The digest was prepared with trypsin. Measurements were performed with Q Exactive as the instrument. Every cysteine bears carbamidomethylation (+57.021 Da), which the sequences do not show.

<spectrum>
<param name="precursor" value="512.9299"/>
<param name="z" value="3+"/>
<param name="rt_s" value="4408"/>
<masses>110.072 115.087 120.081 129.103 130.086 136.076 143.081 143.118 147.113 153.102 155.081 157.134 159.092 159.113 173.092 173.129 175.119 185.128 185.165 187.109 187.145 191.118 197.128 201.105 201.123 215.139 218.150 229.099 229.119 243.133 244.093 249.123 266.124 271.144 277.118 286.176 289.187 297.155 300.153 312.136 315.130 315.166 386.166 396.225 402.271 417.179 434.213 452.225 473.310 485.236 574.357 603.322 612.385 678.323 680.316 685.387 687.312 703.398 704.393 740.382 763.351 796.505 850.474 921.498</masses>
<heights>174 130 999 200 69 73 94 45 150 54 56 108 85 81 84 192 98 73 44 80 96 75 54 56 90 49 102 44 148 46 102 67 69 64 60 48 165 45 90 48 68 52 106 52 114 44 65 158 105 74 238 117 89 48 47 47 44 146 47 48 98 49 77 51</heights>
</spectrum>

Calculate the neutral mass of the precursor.
Neutral mass: 1535.768 Da; formula: (m/z − 1.00728) × 3.

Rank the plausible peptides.
1. AAQDVMAFETALAAK (confidence 99%)

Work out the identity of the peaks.
115.087 a2 | 120.081 immonium F | 129.103 y1-H2O | 130.086 y1-NH3 | 143.081 b2 | 147.113 y1 | 155.081 internal TA-H2O | 157.134 internal AL-CO | 173.092 internal TA | 185.128 internal AL | 201.123 y2-NH3 | 218.150 y2 | 244.093 internal QD | 249.123 internal FE-CO | 271.144 b3 | 277.118 internal FE | 286.176 internal TAL | 289.187 y3 | 315.130 internal AQD | 386.166 b4 | 402.271 y4 | 417.179 internal DVMA | 473.310 y5 | 485.236 b5 | 574.357 y6 | 685.387 y7-H2O | 687.312 b7 | 703.398 y7 | 850.474 y8 | 921.498 y9

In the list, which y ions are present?
y1, y2, y3, y4, y5, y6, y7, y8 and y9.

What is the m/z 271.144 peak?
You are looking at b3 at m/z 271.144, which corresponds to the first 3 residues (AAQ), charge 1+.

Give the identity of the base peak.
m/z 120.081 is assigned as immonium F, that is, the immonium ion of phenylalanine.